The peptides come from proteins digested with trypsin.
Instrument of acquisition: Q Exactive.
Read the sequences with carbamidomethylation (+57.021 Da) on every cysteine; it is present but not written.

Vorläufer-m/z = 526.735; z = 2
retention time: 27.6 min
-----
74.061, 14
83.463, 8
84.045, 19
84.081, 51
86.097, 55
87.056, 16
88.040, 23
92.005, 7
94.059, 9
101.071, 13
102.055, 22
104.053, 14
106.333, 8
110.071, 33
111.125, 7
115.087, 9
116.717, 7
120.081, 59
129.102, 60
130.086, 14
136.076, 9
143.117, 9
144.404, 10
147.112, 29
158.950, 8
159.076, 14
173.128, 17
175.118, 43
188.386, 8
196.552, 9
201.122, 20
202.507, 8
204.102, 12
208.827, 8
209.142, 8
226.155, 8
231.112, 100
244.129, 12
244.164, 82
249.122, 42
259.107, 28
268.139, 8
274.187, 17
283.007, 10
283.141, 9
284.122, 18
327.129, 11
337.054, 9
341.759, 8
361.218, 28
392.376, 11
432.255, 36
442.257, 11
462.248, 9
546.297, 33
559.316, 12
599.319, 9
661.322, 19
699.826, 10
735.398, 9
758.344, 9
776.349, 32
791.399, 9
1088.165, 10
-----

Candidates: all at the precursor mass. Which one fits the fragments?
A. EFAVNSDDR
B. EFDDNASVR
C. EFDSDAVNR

The answer is B, EFDDNASVR. b and y ions that find a matching peak: 2 for A, 7 for B and 3 for C.

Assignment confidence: confident, 99%
Annotation:
120.08: imm(F)
175.12: y1
249.12: a2
432.26: y4
546.30: y5
776.35: y7
361.22: y3
259.11: b2-H2O
88.04: imm(D)
102.06: a1
84.05: imm(E-H2O)
661.32: y6
274.19: y2
87.06: imm(N)
758.34: y7-H2O